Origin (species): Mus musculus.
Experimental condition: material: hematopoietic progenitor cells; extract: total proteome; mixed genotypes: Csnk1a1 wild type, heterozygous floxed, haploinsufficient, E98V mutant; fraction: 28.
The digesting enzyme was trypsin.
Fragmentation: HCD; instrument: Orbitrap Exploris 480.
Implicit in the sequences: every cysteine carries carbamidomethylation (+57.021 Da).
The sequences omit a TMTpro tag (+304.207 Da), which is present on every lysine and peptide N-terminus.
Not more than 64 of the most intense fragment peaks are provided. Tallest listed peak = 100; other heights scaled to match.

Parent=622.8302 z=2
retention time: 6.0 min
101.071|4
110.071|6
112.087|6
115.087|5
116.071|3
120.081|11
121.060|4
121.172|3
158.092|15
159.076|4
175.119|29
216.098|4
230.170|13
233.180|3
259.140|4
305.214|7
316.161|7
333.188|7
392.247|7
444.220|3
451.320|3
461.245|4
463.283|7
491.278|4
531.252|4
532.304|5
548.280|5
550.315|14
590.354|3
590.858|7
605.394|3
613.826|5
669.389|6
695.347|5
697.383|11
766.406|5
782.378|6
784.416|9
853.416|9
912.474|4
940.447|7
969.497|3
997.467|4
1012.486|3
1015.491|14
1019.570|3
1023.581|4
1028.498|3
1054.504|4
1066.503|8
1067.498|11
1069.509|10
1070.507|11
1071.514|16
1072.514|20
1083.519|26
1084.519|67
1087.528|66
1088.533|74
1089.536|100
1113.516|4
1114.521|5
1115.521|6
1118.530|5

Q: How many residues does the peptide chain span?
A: The peptide has 9 residues.

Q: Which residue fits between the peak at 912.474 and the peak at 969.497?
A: The gap is 57.023, which matches glycine (G), residue mass 57.021.

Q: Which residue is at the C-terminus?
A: R, that is, arginine.

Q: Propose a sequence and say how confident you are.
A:
#1 SASFSQGTR - firm, 99%

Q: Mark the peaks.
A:
immonium Q: 101.071
immonium R-NH3: 112.087
immonium F: 120.081
y1-NH3: 158.092
y1: 175.119
y2-NH3: 259.140
tag ion: 305.214
y3-NH3: 316.161
y3: 333.188
b1: 392.247
y4-NH3: 444.220
y4: 461.245
b2: 463.283
y5-NH3: 531.252
b3-H2O: 532.304
y5: 548.280
b3: 550.315
prec-H2O++: 613.826
a4: 669.389
y6: 695.347
b4: 697.383
b5-H2O: 766.406
y7: 782.378
b5: 784.416
y8: 853.416
b6: 912.474
b7: 969.497